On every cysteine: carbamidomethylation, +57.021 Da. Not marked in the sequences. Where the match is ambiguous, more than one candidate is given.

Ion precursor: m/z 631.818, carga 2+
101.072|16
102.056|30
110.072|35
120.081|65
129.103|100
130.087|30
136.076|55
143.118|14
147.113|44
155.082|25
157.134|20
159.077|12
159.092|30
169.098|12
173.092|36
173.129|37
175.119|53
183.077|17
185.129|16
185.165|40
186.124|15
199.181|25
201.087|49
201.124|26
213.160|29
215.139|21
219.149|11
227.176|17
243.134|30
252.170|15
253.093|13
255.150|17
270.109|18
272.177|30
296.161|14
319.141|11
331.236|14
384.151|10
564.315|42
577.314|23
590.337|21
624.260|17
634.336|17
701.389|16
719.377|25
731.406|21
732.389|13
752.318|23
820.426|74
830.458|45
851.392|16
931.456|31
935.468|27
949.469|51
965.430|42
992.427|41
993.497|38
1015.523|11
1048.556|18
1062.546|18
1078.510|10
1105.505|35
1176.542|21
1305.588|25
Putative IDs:
* EALETEMQALK	confident
Formula: C53H91N13O20S
Intensity explained: 32%
Bonds covered: 7 of 10
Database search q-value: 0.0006
Source protein: Endosomal trafficking protein RME-8, putative (Tb06.2N9.230, Q584Z0)
Taxon: Trypanosoma brucei
Stretches of unproven order: E1-A2, M7-Q8, A9-L10
Fragment annotation: 101.072 -> immonium Q | 102.056 -> a1 | 129.103 -> y1-H2O | 130.087 -> y1-NH3 | 147.113 -> y1 | 173.092 -> a2 | 183.077 -> b2-H2O | 201.087 -> b2 | 296.161 -> b3-H2O | 331.236 -> y3 | 590.337 -> y5 | 719.377 -> y6 | 820.426 -> y7 | 931.456 -> y8-H2O | 949.469 -> y8 | 1062.546 -> y9

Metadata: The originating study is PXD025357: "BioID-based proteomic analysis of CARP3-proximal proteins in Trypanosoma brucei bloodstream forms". The biological source of the sample is Trypanosoma brucei. Sample conditions: material: cells; time: bloodstream form. The protease here was trypsin. Measurements were performed with Q Exactive as the instrument. Peaks come from MaxQuant's processed lists, in which most multiply charged fragments are given as 1+.